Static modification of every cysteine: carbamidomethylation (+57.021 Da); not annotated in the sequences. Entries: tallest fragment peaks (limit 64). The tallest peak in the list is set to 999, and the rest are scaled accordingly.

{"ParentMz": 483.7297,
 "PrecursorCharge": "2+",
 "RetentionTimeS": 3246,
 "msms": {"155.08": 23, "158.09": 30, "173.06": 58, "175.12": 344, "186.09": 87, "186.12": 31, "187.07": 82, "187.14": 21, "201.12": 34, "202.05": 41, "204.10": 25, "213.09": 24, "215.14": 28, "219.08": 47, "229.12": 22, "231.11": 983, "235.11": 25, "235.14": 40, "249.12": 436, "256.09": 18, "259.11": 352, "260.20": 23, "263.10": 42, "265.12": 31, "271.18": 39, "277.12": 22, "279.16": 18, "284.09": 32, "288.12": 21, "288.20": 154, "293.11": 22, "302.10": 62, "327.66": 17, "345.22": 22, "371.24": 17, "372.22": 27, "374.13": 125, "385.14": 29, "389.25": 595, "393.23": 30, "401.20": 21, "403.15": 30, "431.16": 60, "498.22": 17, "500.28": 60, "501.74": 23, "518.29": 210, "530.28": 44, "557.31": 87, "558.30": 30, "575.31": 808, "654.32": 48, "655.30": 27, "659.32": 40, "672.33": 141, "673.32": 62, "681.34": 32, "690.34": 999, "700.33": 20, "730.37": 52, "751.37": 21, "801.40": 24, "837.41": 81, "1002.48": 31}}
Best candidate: EFDGETIR
Chance of being right: 99%
PTMs: none
Theoretical neutral mass: 965.4454 Da
Mass error: -0.6 ppm
Matched intensity: 71%
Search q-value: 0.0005
Observed mass: 965.445 Da
Specificity: one end was not made by the enzyme
Order taken from the database: none
What each peak is: y1-NH3 (158.09) | DG internal (173.06) | y1 (175.12) | GE internal (187.07) | TI-CO internal (187.14) | TI internal (215.14) | FD-CO internal (235.11) | a2 (249.12) | b2-H2O (259.11) | FD internal (263.10) | y2-NH3 (271.18) | b2 (277.12) | y5-H2O^2 (279.16) | DGE-H2O internal (284.09) | GET internal (288.12) | y2 (288.20) | DGE internal (302.10) | y3-H2O (371.24) | y3-NH3 (372.22) | b3-H2O (374.13) | y3 (389.25) | GETI internal (401.20) | DGET internal (403.15) | b4-H2O (431.16) | y4-H2O (500.28) | y4 (518.29) | y5-H2O (557.31) | y5 (575.31) | y6-H2O (672.33) | y6 (690.34) | y7 (837.41)

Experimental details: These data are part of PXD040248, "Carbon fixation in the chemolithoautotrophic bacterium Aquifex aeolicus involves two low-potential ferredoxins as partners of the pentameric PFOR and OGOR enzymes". Sample: Aquifex aeolicus. The sample: strain: VF5; material: cells; medium: SME mineral medium with thiosulfate under H2/CO2; time: late exponential phase; extract: total protein extract (5% SDS), S-Trap digestion. The peptides result from digestion with trypsin. The instrument was Q Exactive, and the fragmentation method was HCD.